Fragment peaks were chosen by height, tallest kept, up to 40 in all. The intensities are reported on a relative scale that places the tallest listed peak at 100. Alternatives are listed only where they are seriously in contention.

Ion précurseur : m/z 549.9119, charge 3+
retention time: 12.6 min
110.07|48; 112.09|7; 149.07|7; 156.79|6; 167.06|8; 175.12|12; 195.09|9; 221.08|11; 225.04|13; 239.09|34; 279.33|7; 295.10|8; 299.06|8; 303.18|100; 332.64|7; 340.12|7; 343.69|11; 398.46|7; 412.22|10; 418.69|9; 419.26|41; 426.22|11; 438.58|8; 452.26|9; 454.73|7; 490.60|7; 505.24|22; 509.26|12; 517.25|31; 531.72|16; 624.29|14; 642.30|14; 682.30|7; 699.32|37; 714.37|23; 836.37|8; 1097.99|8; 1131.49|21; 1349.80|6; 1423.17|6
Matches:
1. [TMTpro]-NPS[Phospho]EHGHSDQR (99%)
PTMs: a TMTpro tag on the N-terminus and phosphorylation on S3
Chemical formula: C57[13C]7H100N21[15N]2O26P
Calculated monoisotopic mass: 1646.7123 Da
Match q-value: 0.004
Protein's organism: Homo sapiens
Cleavage: one end was not made by the enzyme
Matched peaks:
110.07|48 "H immonium"; 112.09|7 "R-NH3 immonium"; 149.07|7 "unknown"; 156.79|6 "unknown"; 167.06|8 "unknown"; 175.12|12 "y1"; 195.09|9 "internal-HG"; 221.08|11 "unknown"; 225.04|13 "unknown"; 239.09|34 "unknown"; 279.33|7 "unknown"; 295.10|8 "unknown"; 299.06|8 "unknown"; 303.18|100 "y2"; 332.64|7 "unknown"; 340.12|7 "internal-HSD"; 343.69|11 "unknown"; 398.46|7 "unknown"; 412.22|10 "unknown"; 418.69|9 "y7++"; 419.26|41 "b1"; 426.22|11 "b5-H3PO4++"; 438.58|8 "unknown"; 452.26|9 "unknown"; 454.73|7 "b6-H3PO4++"; 490.60|7 "unknown"; 505.24|22 "y4"; 509.26|12 "unknown"; 517.25|31 "parent-H3PO4+++"; 531.72|16 "unknown"; 624.29|14 "y5-H2O"; 642.30|14 "y5"; 682.30|7 "unknown"; 699.32|37 "y6"; 714.37|23 "b4-H3PO4"; 836.37|8 "y7"; 1097.99|8 "unknown"; 1131.49|21 "y10-H3PO4"; 1349.80|6 "unknown"; 1423.17|6 "unknown"

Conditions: This sample is of Homo sapiens origin. Recorded for this sample: strain: HEC-50B; material: cells; time: 12 days culture; extract: phosphopeptides (Fe-NTA enrichment); mixed conditions: wild type and MAPK14 knockout, 2D monolayer and 3D spheroid; fraction: 2. The digestion used trypsin. Instrument and fragmentation method: Orbitrap Exploris 480, HCD.